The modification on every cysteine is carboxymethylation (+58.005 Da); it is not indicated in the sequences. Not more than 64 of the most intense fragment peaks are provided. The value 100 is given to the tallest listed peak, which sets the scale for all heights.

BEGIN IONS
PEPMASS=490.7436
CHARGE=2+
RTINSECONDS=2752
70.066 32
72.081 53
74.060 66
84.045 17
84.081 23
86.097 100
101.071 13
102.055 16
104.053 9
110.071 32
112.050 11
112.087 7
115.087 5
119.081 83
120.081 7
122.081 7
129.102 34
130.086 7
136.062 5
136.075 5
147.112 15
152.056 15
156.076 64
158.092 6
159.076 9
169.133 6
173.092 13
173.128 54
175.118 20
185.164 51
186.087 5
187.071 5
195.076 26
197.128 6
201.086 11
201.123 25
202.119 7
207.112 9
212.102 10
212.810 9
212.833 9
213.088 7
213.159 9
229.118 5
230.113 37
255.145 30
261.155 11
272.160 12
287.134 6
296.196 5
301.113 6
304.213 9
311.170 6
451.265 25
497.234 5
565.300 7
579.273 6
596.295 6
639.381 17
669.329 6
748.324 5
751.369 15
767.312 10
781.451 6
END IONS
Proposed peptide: TQGENPVVH
Assignment confidence: 0.99
PTMs: none | Molecular formula: C41H65N13O15 | Cleavages seen: 5 of 8 | Observed mass: 979.473 Da | Order taken from the database: T1-Q2, E4-N5, P6-V7
Fragment matches: immonium P at 70.066; immonium V at 72.081; a1 at 74.060; immonium E-H2O at 84.045; immonium Q at 101.071; immonium E at 102.055; immonium H at 110.071; y1 at 156.076; a2 at 202.119; b2-H2O at 212.102; b2-NH3 at 213.088; b2 at 230.113; y2 at 255.145; b3 at 287.134; internal-PVV at 296.196; internal-GEN at 301.113; internal-NPV at 311.170; y4 at 451.265; y7 at 751.369

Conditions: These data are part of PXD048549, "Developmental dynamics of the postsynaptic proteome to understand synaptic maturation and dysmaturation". Species in the dataset: Callithrix jacchus and Mus musculus. Recorded for this sample: health: normal; time: adult; extract: postsynaptic density fraction. Digestion: trypsin. Acquisition details: instrument Q Exactive HF-X, fragmentation HCD.